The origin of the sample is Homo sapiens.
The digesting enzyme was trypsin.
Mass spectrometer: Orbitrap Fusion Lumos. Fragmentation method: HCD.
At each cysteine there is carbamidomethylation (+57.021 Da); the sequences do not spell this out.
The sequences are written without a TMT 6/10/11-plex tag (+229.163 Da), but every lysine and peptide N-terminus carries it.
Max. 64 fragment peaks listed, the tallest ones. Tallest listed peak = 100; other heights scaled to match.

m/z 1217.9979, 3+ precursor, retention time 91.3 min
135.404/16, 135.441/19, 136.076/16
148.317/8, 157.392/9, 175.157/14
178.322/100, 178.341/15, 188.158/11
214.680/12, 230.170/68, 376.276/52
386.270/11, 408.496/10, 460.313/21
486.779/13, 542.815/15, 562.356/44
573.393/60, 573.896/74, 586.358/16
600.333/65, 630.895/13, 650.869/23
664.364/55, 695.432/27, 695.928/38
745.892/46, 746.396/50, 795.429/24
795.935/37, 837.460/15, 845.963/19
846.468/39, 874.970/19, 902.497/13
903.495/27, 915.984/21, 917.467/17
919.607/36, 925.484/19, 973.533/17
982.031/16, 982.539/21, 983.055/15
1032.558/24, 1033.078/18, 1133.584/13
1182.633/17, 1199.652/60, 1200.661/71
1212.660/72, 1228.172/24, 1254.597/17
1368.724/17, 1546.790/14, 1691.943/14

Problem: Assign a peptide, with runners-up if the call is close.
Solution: RAEISNAIDQYVTGTIGEDEDLIKWK
Probability correct: 0.99

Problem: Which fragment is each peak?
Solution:
ion	m/z
Imm-Y	136.076
tag ion	230.170
y1	376.276
b1	386.270
y3^2	460.313
b8^2	542.815
y2	562.356
y5^2	573.393
y5^2+i	573.896
b3	586.358
b9^2	600.333
y6^2	630.895
b10^2	664.364
y7^2	695.432
y7^2+i	695.928
b11^2	745.892
b11^2+i	746.396
b12^2	795.429
b12^2+i	795.935
y10-NH3^2	837.460
b13^2	845.963
b15-H2O^2	915.984
y3	919.607
b9-NH3	1182.633
b9	1199.652
b9+i	1200.661

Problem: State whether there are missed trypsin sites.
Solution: The chain stayed uncut after R1 and K24, which makes 2.

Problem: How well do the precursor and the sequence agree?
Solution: The calculated value is m/z 1217.9994, and the resulting error is -1.2 ppm.

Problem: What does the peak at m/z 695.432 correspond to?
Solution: The identity of the m/z 695.432 peak is y7^2: the last 7 residues (EDLIKWK), charge 2+.

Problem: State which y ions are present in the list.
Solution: y1, y2, y3, y5, y6 and y7.